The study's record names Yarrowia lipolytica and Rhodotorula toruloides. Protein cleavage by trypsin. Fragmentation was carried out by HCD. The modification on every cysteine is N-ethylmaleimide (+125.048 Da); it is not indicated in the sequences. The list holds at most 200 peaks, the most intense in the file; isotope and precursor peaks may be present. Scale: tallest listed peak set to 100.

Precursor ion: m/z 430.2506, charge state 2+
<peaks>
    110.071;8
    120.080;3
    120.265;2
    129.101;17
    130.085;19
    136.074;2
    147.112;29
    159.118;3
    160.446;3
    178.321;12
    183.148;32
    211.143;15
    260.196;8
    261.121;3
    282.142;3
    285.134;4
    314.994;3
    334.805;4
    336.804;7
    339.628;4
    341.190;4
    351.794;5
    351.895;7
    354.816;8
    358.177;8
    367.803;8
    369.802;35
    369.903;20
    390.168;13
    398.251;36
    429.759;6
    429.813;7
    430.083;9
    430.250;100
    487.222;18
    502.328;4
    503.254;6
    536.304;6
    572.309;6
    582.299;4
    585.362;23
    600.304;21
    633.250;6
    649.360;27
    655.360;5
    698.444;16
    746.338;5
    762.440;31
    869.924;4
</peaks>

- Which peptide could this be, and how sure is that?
  #1 PLM[Oxidation]ELIK - near certain

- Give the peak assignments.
  y1 (147.112), y2 (260.196), y4 (502.328), y5 (649.360), y6 (762.440), b2 (211.143), b3 (358.177), b4 (487.222), b5 (600.304), y1-H2O (129.101), y1-NH3 (130.085), y5-CH4SO (585.362), y6-CH4SO (698.444), b5-CH4SO (536.304), b5-H2O (582.299), a2 (183.148), a5 (572.309), precursor-CH4SO 2+ (398.251), precursor 2+ (430.250), int LM[Oxidation]E (390.168), int LM[Oxidation]EL (503.254)

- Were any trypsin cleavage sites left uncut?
  It has none.

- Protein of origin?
  RHTO0S02e10440g1_1 (RHTO0S_02e10440g, A0A061AP00, Rhodotorula toruloides), residues 272 to 278; the same sequence is also encoded elsewhere (other genes: 2).

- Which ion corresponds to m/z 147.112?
  m/z 147.112 is assigned as y1, that is, the last residue (K), charge 1+.